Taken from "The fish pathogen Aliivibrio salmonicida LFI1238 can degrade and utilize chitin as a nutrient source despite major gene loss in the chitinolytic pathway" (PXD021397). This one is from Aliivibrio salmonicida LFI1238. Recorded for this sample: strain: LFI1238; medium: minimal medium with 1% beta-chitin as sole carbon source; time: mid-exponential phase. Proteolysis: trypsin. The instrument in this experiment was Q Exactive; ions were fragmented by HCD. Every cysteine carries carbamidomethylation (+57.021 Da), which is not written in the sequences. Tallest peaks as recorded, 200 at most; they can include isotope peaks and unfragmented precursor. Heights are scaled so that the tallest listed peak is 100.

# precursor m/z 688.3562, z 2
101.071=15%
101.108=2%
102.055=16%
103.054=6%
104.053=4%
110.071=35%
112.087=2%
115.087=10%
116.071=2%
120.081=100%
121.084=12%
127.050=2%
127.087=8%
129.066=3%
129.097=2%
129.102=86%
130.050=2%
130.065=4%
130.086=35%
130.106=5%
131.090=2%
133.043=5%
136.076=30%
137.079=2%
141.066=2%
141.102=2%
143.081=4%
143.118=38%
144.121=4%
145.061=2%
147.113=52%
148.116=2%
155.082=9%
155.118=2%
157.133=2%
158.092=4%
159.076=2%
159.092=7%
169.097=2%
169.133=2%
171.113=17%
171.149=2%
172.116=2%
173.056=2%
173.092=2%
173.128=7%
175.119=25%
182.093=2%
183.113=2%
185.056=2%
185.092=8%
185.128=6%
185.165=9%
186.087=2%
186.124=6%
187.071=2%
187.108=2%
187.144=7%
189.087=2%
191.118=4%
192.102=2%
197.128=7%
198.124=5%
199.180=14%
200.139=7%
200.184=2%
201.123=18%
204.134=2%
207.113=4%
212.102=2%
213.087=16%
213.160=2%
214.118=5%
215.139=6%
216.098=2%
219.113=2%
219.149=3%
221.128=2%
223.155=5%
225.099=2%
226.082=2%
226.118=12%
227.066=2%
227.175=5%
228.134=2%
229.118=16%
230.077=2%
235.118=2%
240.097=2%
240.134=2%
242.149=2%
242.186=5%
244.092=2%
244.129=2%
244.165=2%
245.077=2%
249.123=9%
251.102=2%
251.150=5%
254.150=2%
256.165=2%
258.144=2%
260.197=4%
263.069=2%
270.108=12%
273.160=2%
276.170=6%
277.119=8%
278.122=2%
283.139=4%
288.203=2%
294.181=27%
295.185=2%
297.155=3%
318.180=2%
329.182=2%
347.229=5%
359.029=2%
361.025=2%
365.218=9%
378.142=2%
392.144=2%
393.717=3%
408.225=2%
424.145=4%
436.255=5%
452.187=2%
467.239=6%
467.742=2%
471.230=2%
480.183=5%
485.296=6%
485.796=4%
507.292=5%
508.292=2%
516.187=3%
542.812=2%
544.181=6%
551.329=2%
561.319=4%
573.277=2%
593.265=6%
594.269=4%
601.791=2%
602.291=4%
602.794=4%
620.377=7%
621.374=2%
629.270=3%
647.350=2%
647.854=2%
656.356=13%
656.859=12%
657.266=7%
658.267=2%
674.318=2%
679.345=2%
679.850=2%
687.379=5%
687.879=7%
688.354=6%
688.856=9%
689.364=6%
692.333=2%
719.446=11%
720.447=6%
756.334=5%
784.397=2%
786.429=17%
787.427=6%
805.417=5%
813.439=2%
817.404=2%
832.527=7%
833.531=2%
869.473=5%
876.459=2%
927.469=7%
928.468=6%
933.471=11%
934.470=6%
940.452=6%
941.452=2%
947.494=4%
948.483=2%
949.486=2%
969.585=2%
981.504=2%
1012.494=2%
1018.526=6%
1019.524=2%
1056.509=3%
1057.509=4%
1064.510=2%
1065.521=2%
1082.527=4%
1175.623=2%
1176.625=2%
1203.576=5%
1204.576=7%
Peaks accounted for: 120.08 (F immonium) | 129.10 (y1-H2O) | 147.11 (y1) | 110.07 (H immonium) | 130.09 (y1-NH3) | 294.18 (y2) | 656.36 (p-CH4SO++) | 121.08 (F immonium isotope) | 656.86 (p-CH4SO++ isotope) | 719.45 (y7) | 688.86 (p++ isotope) | 365.22 (y3) | 620.38 (y6) | 657.27 (b6) | 832.53 (y8) | 485.30 (y9++) | 689.36 (p++ 2nd isotope) | 276.17 (y2-H2O) | 593.27 (b6-CH4SO) | 688.35 (p++) | 544.18 (b5) | 720.45 (y7 isotope) | 940.45 (b9) | 1018.53 (b11-CH4SO) | 507.29 (y5) | 436.26 (y4) | 805.42 (b8-CH4SO) | 756.33 (b7) | 214.12 (internal AAA) | 480.18 (b5-CH4SO) | 594.27 (b6-CH4SO isotope) | 104.05 (M immonium) | 1082.53 (b11) | 947.49 (b10-CH4SO) | 485.80 (y9++ isotope) | 629.27 (a6) | 516.19 (a5) | 145.06 (b2) | 679.35 (p-H2O++) | 127.05 (b2-H2O) | 148.12 (y1 isotope) | 658.27 (b6 isotope) | 692.33 (b7-CH4SO) | 876.46 (b9-CH4SO) | 256.17 (internal IAA) | 1064.51 (b11-H2O) | 101.11 (K immonium) | 833.53 (y8 isotope) | 941.45 (b9 isotope) | 508.29 (y5 isotope) | 679.85 (p-H2O++ isotope) | 295.19 (y2 isotope) | 969.59 (y9) | 131.09 (y1-NH3 isotope) | 542.81 (y10++) | 1065.52 (b11-H2O isotope) | 1019.52 (b11-CH4SO isotope)
Best match: GSM[+15.9949]DHLVIAAAFK (prob. 99%)
PTMs: oxidation on M3
Elemental formula: C61H98N16O18S
Error: +0.9 ppm
Explained intensity: 45%
Bond coverage: 11 of 12
Neutral mass: 1374.698 Da